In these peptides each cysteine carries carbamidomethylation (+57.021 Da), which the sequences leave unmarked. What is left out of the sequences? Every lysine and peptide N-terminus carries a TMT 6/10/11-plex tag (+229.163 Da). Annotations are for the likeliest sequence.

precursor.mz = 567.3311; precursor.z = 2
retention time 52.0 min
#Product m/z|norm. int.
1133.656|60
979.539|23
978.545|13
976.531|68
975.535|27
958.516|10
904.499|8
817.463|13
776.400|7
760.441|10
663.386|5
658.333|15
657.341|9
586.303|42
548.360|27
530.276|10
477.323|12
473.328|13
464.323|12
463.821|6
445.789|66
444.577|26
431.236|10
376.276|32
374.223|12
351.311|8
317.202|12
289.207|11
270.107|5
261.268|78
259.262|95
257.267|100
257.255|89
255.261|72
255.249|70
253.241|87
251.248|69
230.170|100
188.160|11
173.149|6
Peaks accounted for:
| m/z | ion |
|---|---|
| 230.170 | tag ion |
| 289.207 | a1 |
| 317.202 | b1 |
| 374.223 | b2 |
| 376.276 | y1 |
| 477.323 | y2 |
| 548.360 | y3 |
| 586.303 | b4 |
| 657.341 | b5 |
| 663.386 | y4 |
| 760.441 | y5 |
| 817.463 | y6 |
| 1133.656 | parent |
Proposed sequence: SGPDATK (90%)
Precursor error: -1.5 ppm
Share of listed intensity explained: 26%
Bonds covered: 6 of 6
Species: Mytilus galloprovincialis

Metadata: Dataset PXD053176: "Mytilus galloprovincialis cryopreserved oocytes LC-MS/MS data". The analysed material came from Mytilus galloprovincialis. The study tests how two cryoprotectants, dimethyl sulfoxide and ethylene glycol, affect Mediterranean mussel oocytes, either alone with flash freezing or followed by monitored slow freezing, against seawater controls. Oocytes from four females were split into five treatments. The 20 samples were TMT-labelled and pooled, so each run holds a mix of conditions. Sample details: material: oocytes; multiplexed conditions: seawater control, DMSO 1.5 M, ethylene glycol 1.5 M, each cryoprotectant with flash freezing or monitored slow freezing; fraction: 3. The proteins underwent trypsin digestion. Mass spectrometer used: LTQ Orbitrap Elite.